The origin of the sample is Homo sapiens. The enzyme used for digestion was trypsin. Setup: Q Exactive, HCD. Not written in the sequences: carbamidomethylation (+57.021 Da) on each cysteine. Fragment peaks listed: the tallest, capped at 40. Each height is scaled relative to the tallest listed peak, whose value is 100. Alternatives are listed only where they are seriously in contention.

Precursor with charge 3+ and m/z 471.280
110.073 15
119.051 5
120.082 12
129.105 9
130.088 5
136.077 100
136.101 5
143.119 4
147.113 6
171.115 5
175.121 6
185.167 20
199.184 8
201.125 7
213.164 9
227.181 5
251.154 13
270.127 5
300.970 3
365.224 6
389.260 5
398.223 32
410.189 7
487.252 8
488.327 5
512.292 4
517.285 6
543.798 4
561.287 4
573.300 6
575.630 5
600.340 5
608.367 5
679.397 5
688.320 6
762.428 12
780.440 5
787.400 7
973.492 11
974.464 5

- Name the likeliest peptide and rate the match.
  LVLLSVVDHFNR (firm, 99%)

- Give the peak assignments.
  [(110.07, "immonium H"), (120.08, "immonium F"), (175.12, "y1"), (185.17, "a2"), (213.16, "b2"), (487.25, "y8++"), (543.80, "y9++"), (573.30, "y4"), (600.34, "y10++"), (688.32, "y5"), (787.40, "y6"), (973.49, "y8")]

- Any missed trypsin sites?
  No.

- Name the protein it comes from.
  26S proteasome non-ATPase regulatory subunit 7 (PSMD7, P51665), residues 14 to 25.